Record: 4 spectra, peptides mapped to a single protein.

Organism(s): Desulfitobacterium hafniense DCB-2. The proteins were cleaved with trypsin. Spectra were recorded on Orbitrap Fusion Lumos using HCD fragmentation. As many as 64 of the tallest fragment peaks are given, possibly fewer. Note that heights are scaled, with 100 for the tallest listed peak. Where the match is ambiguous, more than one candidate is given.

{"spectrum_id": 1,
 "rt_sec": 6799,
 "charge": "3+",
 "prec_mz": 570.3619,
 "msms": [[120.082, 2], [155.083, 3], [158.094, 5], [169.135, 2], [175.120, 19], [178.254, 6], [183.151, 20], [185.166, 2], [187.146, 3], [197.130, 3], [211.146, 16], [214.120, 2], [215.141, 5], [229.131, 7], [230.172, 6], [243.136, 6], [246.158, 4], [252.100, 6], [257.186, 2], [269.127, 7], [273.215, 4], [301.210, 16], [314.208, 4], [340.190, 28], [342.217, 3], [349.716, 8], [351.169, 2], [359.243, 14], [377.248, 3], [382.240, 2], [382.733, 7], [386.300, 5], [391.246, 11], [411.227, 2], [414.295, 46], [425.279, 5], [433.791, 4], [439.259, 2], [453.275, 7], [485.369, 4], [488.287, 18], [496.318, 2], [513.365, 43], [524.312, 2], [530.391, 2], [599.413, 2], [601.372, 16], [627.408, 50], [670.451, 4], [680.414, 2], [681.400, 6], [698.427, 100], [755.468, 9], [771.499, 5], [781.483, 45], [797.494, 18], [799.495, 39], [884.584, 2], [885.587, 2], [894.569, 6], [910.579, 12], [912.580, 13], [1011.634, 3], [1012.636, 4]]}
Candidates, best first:
1) [+229.1629]-ALVNATLVPLEIAR: confident
Peaks accounted for:
y1: 175.120
y2: 246.158
y3: 359.243
y4: 488.287
y5: 601.372
y6: 698.427
y6^2: 349.716
y7: 797.494
y8: 910.579
b1: 301.210
b2: 414.295
b3: 513.365
b4: 627.408
b6: 799.495
b7: 912.580
y1-17: 158.094
y2-17: 229.131
y3-17: 342.217
y6-18: 680.414
y6-17: 681.400
b6-18: 781.483
b7-18: 894.569
a1: 273.215
a2: 386.300
a3: 485.369
a4: 599.413
a6: 771.499
a7: 884.584
internal VP-28: 169.135
internal PL-28: 183.151
internal TL-28: 187.146
internal VP: 197.130
internal PL: 211.146
internal VN: 214.120
internal TL: 215.141
internal LE: 243.136
internal TLV: 314.208
internal PLE: 340.190
internal VPLE: 439.259
internal PLEI: 453.275
internal PLEIA: 524.312
cleaved tag: 230.172
a7 13C: 885.587

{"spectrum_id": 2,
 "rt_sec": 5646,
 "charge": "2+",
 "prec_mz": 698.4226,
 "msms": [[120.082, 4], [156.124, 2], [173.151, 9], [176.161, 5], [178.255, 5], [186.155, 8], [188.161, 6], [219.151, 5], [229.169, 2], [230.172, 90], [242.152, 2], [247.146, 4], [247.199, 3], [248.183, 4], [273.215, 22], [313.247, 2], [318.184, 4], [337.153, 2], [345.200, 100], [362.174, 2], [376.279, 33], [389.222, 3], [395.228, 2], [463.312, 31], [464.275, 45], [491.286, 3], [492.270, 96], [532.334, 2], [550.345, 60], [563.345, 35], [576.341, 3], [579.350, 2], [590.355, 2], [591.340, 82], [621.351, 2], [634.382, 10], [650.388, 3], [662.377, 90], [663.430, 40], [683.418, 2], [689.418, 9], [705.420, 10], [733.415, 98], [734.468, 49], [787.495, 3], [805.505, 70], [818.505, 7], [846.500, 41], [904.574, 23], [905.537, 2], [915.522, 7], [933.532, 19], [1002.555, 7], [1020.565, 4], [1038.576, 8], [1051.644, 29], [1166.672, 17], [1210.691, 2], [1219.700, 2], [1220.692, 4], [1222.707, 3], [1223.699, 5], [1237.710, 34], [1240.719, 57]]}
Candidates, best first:
1) [+229.1629]-DFVAALSSK[+229.1629]: confident
Peaks accounted for:
y1: 376.279
y2: 463.312
y3: 550.345
y4: 663.430
y5: 734.468
y6: 805.505
y7: 904.574
y8: 1051.644
b1: 345.200
b2: 492.270
b3: 591.340
b4: 662.377
b5: 733.415
b6: 846.500
b7: 933.532
b8: 1020.565
y3-18: 532.334
y6-18: 787.495
b7-18: 915.522
b8-18: 1002.555
a2: 464.275
a3: 563.345
a4: 634.382
a5: 705.420
a6: 818.505
a7: 905.537
prec-18^2: 689.418
internal FV-28: 219.151
internal VAA: 242.152
internal FV: 247.146
internal FVA: 318.184
internal FVAA: 389.222
Imm-F: 120.082
cleaved tag: 230.172

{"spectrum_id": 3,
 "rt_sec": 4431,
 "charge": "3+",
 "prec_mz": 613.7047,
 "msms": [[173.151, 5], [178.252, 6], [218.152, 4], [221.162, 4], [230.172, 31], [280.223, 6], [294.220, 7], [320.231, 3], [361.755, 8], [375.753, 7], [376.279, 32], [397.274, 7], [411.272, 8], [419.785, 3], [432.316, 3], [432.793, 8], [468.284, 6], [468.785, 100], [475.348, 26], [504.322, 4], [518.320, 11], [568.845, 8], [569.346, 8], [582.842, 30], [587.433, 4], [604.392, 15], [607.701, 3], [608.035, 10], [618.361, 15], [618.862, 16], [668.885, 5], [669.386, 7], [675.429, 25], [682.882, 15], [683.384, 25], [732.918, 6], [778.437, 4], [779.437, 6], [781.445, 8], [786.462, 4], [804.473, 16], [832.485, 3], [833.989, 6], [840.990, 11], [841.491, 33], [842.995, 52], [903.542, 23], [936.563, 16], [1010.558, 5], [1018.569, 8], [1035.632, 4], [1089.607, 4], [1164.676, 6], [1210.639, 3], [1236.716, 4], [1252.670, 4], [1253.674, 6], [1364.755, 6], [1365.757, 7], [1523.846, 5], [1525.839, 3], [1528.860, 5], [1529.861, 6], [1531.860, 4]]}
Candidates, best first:
1) [+229.1629]-K[+229.1629]YADVEAEVK[+229.1629]: confident
Peaks accounted for:
y1: 376.279
y2: 475.348
y3: 604.392
y4: 675.429
y5: 804.473
y6: 903.542
y7: 1018.569
y8: 1089.607
y9: 1252.670
b1: 587.433
b1^2: 294.220
b2^2: 375.753
b3^2: 411.272
b4: 936.563
b4^2: 468.785
b5: 1035.632
b5^2: 518.320
b6: 1164.676
b6^2: 582.842
b7^2: 618.361
b8: 1364.755
b8^2: 682.882
y5-18: 786.462
prec-18^3: 607.701
cleaved tag: 230.172
b7^2 13C: 618.862
b8^2 13C: 683.384
y9 13C: 1253.674
b8 13C: 1365.757

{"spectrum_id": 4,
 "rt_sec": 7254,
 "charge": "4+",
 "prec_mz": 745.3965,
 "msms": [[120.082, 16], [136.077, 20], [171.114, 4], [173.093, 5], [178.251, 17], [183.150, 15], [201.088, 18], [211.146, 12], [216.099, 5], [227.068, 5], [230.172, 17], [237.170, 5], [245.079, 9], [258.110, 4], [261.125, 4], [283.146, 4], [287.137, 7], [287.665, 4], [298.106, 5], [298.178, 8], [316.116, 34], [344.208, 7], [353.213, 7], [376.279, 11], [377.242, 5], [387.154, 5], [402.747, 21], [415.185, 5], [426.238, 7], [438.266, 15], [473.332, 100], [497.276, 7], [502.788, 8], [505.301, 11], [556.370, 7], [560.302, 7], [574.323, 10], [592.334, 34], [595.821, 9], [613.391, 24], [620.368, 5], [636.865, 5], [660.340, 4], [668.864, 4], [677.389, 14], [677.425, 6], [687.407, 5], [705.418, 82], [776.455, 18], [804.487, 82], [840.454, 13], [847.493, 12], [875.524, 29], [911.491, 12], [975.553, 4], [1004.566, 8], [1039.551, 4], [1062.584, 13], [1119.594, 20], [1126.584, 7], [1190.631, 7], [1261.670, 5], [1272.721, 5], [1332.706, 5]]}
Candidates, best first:
1) [+229.1629]-FQSLVAEDAAAFYPLSQAYGM[+15.9949]PK[+229.1629]: confident
Peaks accounted for:
y1: 376.279
y2: 473.332
y2^2: 237.170
y3: 620.368
y4: 677.389
y5: 840.454
y6: 911.491
y7: 1039.551
y8: 1126.584
y10^2: 668.864
b1: 377.242
b2: 505.301
b3: 592.334
b4: 705.418
b5: 804.487
b6: 875.524
b7: 1004.566
b8: 1119.594
b9: 1190.631
b10: 1261.670
b11: 1332.706
y3-64: 556.370
y4-64: 613.391
y5-64: 776.455
y6-64: 847.493
y7-64: 975.553
y8-64: 1062.584
y10-64: 1272.721
y10-64^2: 636.865
b3-18: 574.323
b4-18: 687.407
a4: 677.425
internal VA: 171.114
internal AE-28: 173.093
internal PL-28: 183.150
internal AE: 201.088
internal PL: 211.146
internal QS: 216.099
internal ED-18: 227.068
internal ED: 245.079
internal DAA: 258.110
internal YP: 261.125
internal SQA: 287.137
internal AED-18: 298.106
internal PLS: 298.178
internal AED: 316.116
internal AEDA: 387.154
internal VAED: 415.185
internal PLSQ: 426.238
internal PLSQA: 497.276
internal PLSQAY: 660.340
Imm-F: 120.082
Imm-Y: 136.077
cleaved tag: 230.172

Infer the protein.
Formiminotransferase-cyclodeaminase (Dhaf_0556, B8FUX7).

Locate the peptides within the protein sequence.
DFVAALSSK (8-16), KYADVEAEVK (49-58), FQSLVAEDAAAFYPLSQAYGMPK (71-93), ALVNATLVPLEIAR (109-122).

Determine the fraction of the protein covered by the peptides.
Out of 212 residues, 56; that is 26%.